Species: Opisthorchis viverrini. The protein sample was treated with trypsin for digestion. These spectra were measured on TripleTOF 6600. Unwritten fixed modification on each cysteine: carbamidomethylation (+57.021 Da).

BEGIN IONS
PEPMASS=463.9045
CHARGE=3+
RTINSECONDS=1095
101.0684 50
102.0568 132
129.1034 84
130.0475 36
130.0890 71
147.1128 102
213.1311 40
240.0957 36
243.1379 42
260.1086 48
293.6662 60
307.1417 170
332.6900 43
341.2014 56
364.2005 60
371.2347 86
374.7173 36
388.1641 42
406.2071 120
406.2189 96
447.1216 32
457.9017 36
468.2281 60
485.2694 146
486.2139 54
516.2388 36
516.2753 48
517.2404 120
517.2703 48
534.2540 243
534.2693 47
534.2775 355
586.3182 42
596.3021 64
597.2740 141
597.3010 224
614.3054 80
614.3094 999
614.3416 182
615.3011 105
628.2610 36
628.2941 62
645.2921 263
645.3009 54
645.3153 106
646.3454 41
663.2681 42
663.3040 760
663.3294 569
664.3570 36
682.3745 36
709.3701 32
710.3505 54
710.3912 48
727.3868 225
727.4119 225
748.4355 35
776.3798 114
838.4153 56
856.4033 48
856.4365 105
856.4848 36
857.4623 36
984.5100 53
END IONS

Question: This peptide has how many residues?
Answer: Peptide length = 11 residues.

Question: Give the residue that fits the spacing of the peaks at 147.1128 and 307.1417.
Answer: Observed 160.0289, residue mass 160.0306, matched to cysteine (C) with carbamidomethylation.

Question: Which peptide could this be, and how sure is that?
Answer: KIENELEQVCK (99%)

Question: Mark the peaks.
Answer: 147.1128: y1, 307.1417: y2, 406.2071: y3, 534.2693: y4, 663.3040: y5, 776.3798: y6, 371.2347: b3, 485.2694: b4, 243.1379: b4++, 614.3094: b5, 727.3868: b6, 364.2005: b6++, 856.4365: b7, 984.5100: b8, 129.1034: y1-H2O, 130.0890: y1-NH3, 517.2404: y4-NH3, 645.3009: y5-H2O, 468.2281: b4-NH3, 596.3021: b5-H2O, 597.3010: b5-NH3, 709.3701: b6-H2O, 710.3505: b6-NH3, 838.4153: b7-H2O, 586.3182: a5, 457.9017: p-H2O+++, 260.1086: int. VC, 388.1641: int. QVC, 486.2139: int. IENE, 101.0684: imm Q, 102.0568: imm E

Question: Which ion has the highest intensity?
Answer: For m/z 614.3094, the assignment is b5: the first 5 residues (KIENE), charge 1+.

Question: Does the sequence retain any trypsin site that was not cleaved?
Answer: The missed-cleavage count is 1, with no cut after K1.

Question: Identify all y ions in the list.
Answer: y1, y2, y3, y4, y5 and y6.